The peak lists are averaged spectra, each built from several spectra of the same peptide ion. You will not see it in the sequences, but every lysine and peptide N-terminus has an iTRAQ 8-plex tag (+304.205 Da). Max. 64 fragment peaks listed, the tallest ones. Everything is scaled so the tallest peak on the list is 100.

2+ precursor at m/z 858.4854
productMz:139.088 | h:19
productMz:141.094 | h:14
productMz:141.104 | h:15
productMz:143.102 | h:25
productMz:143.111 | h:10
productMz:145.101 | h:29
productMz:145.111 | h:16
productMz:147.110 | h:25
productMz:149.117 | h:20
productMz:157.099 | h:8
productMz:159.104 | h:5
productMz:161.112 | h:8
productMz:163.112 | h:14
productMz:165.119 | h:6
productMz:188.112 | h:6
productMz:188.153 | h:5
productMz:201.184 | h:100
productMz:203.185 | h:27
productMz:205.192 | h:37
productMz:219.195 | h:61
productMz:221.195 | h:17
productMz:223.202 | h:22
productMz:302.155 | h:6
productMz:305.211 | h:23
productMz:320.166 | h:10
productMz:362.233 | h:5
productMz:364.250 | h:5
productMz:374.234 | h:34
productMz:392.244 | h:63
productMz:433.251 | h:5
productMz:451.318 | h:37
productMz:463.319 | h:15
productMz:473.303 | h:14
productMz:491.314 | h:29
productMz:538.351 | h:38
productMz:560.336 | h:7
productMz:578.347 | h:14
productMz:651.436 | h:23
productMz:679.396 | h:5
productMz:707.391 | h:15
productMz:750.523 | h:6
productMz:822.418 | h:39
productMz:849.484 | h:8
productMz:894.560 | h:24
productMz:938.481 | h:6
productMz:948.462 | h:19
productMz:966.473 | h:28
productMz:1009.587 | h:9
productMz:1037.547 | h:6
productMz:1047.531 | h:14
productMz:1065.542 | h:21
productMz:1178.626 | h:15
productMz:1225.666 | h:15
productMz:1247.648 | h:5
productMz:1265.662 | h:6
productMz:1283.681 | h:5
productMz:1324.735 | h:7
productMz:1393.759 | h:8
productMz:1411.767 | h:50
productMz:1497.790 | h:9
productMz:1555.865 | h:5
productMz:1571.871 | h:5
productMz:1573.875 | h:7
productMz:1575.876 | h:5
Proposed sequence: SVSEDGSVLSK, 99%
Modified residues: only the fixed ones
Matched intensity: 44%
Backbone bonds with an ion: 9 of 10
Organism: Escherichia coli
Explained peaks: {"451.318": "y1", "538.351": "y2", "651.436": "y3", "894.560": "y6", "1009.587": "y7", "1225.666": "y9", "1324.735": "y10", "392.244": "b1", "491.314": "b2", "578.347": "b3", "707.391": "b4", "822.418": "b5", "966.473": "b7", "1065.542": "b8", "1178.626": "b9", "1265.662": "b10", "473.303": "b2-H2O", "560.336": "b3-H2O", "948.462": "b7-H2O", "1047.531": "b8-H2O", "1247.648": "b10-H2O", "364.250": "a1", "463.319": "a2", "679.396": "a4", "938.481": "a7", "1037.547": "a8", "849.484": "precursor-H2O++", "305.211": "whole tag"}

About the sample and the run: The sample is from Escherichia coli. The technique used to fragment the peptides was HCD.